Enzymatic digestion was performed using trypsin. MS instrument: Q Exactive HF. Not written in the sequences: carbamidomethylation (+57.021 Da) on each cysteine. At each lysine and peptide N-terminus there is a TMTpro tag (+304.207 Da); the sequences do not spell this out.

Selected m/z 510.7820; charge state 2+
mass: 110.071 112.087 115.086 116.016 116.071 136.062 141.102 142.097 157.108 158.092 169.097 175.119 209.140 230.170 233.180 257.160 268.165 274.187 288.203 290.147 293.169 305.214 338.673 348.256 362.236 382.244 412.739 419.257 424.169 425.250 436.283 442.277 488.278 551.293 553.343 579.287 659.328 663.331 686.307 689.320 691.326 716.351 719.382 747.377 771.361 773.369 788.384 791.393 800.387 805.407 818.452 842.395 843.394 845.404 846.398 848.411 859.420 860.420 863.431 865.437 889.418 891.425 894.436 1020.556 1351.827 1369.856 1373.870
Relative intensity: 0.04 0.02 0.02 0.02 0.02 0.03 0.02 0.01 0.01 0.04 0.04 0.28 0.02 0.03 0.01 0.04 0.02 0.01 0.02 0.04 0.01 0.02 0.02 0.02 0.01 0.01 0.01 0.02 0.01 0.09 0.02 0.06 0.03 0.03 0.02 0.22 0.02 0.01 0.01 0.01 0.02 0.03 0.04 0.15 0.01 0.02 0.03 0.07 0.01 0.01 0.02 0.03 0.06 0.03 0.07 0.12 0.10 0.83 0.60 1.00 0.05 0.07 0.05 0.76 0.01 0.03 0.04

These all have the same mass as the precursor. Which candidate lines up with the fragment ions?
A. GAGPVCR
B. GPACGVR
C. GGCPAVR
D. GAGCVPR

Best fit: C

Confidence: almost certain, 98%
Peak annotations: 175.119 [y1], 274.187 [y2], 442.277 [y4], 659.328 [y6], 362.236 [b1], 419.257 [b2], 579.287 [b3], 747.377 [b5], 157.108 [y1-H2O], 158.092 [y1-NH3], 257.160 [y2-NH3], 425.250 [y4-NH3], 551.293 [a3], 719.382 [a5], 1020.556 [precursor], 112.087 [immonium R-NH3], 305.214 [tag ion]